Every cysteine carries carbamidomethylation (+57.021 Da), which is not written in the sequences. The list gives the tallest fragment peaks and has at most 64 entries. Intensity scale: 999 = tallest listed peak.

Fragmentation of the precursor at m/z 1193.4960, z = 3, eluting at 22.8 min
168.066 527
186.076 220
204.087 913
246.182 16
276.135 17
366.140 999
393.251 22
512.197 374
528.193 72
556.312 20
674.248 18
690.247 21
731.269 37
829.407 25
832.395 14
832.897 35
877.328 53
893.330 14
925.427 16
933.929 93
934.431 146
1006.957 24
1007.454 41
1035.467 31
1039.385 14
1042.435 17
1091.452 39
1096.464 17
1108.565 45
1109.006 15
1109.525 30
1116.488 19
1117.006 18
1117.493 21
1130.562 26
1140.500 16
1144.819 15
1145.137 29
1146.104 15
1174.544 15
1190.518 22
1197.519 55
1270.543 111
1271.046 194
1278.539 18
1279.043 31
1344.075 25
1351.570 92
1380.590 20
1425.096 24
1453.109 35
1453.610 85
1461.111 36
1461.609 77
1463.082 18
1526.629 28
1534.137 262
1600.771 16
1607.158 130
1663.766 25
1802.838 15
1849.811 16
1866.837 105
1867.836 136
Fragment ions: {"246.18": "y2 +VK", "393.25": "y3 +F", "556.31": "y4 +Y", "829.41": "y7 +GSE", "925.43": "y8-H2O", "1091.45": "b10-NH3", "168.07": "HexNAc-2H2O", "186.08": "HexNAc-H2O", "204.09": "HexNAc", "366.14": "HexHexNAc", "512.20": "HexHexNAcFuc", "528.19": "Hex2HexNAc", "832.40": "Y0²⁺", "933.93": "Y1²⁺", "1006.96": "Y1+Fuc²⁺", "1035.47": "Y2²⁺", "1116.49": "Y3²⁺", "1197.52": "Y4²⁺", "1278.54": "Y5²⁺", "1663.77": "Y0", "1866.84": "Y1", "276.14": "internal FQ", "934.43": "Y1²⁺ iso1", "1007.45": "Y1+Fuc²⁺ iso1", "1279.04": "Y5²⁺ iso1", "1867.84": "Y1 iso1"}
Call: LAFQNM(ox)NGSEYFVK plus an N-glycan near 1915 Da; its composition is open - probable
Observed mass: 3577.466 Da

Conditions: The sample analysed here came from Homo sapiens. The study maps the protease cleavage sites that release shed mesothelin (MSLN) from cells, to support an antibody and CAR T cells that bind the juxta-membrane region. Shed MSLN was immunoaffinity-purified from patient ascites, fractionated and trypsin-digested to identify its C-terminal ends by LC-MS. Digestion of the proteins employed trypsin. MS instrument: Orbitrap Fusion.